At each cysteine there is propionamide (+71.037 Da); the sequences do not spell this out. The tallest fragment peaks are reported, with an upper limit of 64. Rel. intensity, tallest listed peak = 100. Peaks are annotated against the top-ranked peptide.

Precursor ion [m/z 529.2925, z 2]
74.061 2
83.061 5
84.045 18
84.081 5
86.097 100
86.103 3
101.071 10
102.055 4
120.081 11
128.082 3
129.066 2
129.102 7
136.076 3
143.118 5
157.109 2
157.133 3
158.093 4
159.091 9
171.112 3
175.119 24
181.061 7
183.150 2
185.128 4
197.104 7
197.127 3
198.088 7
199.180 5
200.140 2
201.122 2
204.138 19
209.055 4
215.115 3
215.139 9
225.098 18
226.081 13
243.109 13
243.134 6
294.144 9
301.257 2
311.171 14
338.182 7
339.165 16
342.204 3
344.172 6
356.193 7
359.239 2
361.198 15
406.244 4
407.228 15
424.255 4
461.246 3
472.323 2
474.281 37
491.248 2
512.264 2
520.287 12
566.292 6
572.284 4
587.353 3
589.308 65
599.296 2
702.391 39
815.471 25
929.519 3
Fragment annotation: 175.119 (y1+ +R), 361.198 (y2+ +W), 474.281 (y3+ +L), 589.308 (y4+ +D), 702.391 (y5+ +I), 815.471 (y6+ +L), 929.519 (y7+ +N), 243.109 (b2+ +QN), 356.193 (b3+ +L), 157.109 (y1-H2O+), 158.093 (y1-NH3+), 344.172 (y2-NH3+), 572.284 (y4-NH3+), 225.098 (b2-H2O+), 226.081 (b2-NH3+), 338.182 (b3-H2O+), 339.165 (b3-NH3+), 566.292 (b5-H2O+), 101.071 (a1+), 215.115 (a2+), 520.287 (precursor-H2O++), 342.204 (int LID), 84.045 (Q-NH3 immonium), 86.097 (L/I immonium), 159.091 (W immonium)
Proposed sequence: QNLIDLWR
Conf.: very high, 99%
Lower-ranked matches: none found
Elemental formula: C48H76N14O13
Precursor error: -1.1 ppm
Backbone bonds with an ion: 7 of 7
Precursor neutral mass: 1056.570 Da
Order not fixed by the main ion series: none

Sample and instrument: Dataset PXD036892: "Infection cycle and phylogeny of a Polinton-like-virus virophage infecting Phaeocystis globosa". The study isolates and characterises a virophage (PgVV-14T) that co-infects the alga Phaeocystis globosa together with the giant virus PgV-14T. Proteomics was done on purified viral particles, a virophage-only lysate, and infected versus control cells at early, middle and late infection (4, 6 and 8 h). Viral lysates: SDS lysis, SDS-PAGE and in-gel trypsin digestion, 60 min gradient. Cells: SDS lysis, bead beating and sonication, S-Trap in-solution trypsin digestion, 120 min gradient. Nano-LC-MS/MS on Q Exactive Plus or HF, positive mode, data-dependent HCD. Recorded for this sample: method: Q Exactive HF. Peptides were generated by digestion with trypsin. Fragmentation = HCD.